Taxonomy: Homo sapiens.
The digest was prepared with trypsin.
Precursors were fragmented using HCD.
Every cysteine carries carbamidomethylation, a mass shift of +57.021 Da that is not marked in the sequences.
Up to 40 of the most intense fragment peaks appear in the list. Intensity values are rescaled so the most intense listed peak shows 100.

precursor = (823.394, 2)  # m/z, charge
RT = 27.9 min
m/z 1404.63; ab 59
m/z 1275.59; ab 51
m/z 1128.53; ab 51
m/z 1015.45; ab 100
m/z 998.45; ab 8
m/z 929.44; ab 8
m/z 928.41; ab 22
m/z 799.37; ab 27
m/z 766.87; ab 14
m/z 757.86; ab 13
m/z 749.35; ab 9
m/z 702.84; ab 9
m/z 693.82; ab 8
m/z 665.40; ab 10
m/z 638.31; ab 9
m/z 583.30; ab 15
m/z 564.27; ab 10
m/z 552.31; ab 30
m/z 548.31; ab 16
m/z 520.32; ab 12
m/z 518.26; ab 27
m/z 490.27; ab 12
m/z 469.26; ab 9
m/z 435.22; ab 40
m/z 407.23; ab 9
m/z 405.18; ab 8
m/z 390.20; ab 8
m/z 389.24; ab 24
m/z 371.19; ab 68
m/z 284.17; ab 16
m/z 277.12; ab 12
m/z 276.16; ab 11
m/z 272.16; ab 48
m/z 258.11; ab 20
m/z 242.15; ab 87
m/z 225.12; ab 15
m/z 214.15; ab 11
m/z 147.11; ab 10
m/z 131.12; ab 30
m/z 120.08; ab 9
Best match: IQEFLSESENGQHK
ID confidence: 0.99
Other candidates: n/a
Monoisotopic mass: 1644.7744 Da
Matched intensity: 71%
Protein: Nesprin-1 (SYNE1, Q8NF91)
Residues: 3107-3120
Protein's organism: Homo sapiens
Order not shown by the fragments: S8-E9, G11-Q12
Annotation: 1015.45 = y9, 242.15 = b2, 371.19 = b3, 1404.63 = y12, 1128.53 = y10, 1275.59 = y11, 799.37 = y7, 518.26 = b4, 928.41 = y8, 258.11 = QE internal, 284.17 = y2, 225.12 = b2-17, 583.30 = y5, 766.87 = y13(2+), 757.86 = y13-18(2+), 277.12 = EF internal, 214.15 = a2, 147.11 = y1, 702.84 = y12(2+), 638.31 = y11(2+), 120.08 = imm. F, 469.26 = y4, 390.20 = EFL internal, 693.82 = y12-18(2+), 405.18 = QEF internal